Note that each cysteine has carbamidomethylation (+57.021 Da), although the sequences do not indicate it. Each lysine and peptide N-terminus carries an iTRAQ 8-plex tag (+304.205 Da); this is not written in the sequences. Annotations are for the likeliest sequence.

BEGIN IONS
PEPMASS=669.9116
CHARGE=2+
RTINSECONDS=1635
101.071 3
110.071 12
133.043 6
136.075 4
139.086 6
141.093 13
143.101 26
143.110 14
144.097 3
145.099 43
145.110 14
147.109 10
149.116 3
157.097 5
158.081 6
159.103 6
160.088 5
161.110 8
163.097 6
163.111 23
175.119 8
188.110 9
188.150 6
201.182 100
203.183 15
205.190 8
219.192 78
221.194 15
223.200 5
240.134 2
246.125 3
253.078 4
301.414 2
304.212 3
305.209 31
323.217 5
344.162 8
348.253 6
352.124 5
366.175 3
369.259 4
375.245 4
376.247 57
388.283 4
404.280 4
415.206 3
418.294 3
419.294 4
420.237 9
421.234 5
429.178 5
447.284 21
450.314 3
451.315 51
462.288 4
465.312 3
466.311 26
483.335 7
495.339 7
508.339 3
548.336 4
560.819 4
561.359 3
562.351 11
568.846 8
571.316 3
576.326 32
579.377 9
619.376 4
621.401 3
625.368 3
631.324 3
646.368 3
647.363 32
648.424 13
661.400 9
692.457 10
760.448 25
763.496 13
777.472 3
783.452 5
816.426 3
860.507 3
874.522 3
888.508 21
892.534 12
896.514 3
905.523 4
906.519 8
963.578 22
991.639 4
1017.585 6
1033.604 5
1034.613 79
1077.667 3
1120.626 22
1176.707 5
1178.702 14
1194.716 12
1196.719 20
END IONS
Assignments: [(101.07, "immonium Q"), (305.21, "intact tag"), (348.25, "a1+"), (376.25, "b1+"), (419.29, "a2+"), (447.28, "b2+"), (451.32, "y1+"), (548.34, "a3+"), (562.35, "y2-NH3+"), (576.33, "b3+"), (579.38, "y2+"), (647.36, "b4+"), (661.40, "parent-NH3++"), (692.46, "y3+"), (760.45, "b5+"), (763.50, "y4+"), (860.51, "a6+"), (874.52, "y5-H2O+"), (888.51, "b6+"), (892.53, "y5+"), (963.58, "y6+")]
Peptide: AAEALQK - firm
Molecular formula: C45[13C]14H103N15[15N]2O17 | Error: -3.1 ppm | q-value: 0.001 | From protein: Myosin heavy chain 95F (C7M84_004924, A0A3R7N3Q3) | Protein positions: 951-957 | Taxon: Penaeus vannamei | Neutral mass: 1337.809 Da

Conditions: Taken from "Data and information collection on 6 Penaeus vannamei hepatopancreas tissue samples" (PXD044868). Species sampled: Penaeus vannamei. Conditions of this sample: material: hepatopancreas; treatment: white spot syndrome virus infection; time: 12 h post infection. Proteins were cut into peptides with trypsin. Spectra were acquired on Q Exactive HF.